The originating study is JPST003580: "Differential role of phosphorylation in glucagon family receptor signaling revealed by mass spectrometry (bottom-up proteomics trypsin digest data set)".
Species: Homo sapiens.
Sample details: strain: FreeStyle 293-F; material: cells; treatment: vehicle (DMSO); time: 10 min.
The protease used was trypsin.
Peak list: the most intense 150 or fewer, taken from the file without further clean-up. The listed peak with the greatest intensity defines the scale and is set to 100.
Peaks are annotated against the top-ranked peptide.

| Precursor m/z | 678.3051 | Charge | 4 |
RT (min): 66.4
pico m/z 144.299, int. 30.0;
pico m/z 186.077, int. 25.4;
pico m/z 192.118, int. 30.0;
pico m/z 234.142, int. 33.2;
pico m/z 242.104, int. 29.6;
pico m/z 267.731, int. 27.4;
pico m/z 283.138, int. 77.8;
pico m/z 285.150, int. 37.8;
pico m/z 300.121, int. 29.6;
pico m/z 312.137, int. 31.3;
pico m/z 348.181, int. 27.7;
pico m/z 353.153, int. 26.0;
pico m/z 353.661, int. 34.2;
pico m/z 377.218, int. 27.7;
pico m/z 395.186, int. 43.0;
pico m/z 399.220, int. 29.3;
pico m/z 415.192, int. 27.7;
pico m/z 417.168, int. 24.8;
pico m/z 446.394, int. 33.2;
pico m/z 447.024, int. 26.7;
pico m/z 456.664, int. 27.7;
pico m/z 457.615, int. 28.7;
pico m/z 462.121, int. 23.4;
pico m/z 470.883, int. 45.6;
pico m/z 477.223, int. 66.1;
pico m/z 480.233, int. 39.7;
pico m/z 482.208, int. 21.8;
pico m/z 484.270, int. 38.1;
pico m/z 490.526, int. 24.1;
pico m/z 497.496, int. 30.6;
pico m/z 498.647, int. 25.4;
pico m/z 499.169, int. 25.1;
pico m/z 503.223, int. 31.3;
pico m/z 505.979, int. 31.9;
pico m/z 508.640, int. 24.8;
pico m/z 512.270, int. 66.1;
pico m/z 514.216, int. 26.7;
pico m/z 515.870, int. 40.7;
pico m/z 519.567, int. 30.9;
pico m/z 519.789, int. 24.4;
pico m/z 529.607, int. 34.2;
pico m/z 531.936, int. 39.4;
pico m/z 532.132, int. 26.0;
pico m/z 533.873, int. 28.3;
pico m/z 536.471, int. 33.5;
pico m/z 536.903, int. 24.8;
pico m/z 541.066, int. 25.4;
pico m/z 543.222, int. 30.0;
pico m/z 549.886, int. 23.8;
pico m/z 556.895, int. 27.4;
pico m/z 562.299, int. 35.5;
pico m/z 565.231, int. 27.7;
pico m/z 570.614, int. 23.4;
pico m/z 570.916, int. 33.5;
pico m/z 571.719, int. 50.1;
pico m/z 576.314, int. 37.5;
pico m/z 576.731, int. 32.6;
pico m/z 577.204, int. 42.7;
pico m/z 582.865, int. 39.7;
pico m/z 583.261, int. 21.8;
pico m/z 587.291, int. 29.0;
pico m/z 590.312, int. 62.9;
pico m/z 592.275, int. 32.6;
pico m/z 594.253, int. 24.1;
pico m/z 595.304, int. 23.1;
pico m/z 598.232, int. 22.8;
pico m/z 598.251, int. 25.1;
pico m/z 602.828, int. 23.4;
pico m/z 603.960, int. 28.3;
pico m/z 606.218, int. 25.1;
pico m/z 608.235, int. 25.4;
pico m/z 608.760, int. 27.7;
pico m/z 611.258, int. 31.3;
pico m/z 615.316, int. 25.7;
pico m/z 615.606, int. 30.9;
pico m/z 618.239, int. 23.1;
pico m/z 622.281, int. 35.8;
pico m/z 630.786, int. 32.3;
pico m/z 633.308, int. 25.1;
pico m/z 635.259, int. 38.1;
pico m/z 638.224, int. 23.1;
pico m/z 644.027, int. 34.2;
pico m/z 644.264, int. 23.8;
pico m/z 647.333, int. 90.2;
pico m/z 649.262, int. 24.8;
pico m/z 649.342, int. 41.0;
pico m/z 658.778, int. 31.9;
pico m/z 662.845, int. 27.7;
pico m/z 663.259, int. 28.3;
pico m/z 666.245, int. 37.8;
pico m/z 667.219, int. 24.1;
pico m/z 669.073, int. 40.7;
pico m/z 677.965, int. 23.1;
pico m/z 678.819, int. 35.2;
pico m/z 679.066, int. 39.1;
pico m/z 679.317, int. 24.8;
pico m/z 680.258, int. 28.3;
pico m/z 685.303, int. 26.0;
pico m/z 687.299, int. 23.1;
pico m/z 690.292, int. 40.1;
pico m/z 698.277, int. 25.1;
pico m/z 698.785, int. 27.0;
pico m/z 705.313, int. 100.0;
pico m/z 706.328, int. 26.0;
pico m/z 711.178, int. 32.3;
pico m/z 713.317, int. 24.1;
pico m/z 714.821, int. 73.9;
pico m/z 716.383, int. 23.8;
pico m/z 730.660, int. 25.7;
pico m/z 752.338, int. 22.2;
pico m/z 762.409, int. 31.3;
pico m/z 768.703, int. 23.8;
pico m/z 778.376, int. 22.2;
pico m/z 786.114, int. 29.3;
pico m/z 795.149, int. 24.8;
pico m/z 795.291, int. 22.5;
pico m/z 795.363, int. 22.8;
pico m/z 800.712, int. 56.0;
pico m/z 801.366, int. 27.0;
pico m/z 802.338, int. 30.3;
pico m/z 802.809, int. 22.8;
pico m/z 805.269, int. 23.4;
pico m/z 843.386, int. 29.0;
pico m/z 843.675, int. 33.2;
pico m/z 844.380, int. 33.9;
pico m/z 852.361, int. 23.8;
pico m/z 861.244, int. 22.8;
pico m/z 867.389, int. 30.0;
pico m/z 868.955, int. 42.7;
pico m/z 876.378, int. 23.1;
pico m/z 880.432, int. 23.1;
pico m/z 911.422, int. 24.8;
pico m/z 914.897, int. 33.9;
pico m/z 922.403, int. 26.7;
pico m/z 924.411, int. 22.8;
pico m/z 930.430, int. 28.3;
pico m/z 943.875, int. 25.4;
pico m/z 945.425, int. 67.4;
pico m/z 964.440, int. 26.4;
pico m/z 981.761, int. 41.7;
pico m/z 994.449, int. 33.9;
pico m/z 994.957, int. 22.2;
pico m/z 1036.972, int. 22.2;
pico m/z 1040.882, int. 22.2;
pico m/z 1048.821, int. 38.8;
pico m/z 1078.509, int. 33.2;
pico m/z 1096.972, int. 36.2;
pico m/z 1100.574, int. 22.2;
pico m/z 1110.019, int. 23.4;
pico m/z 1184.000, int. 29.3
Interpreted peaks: no ion series assigned
Assignment: no reliable match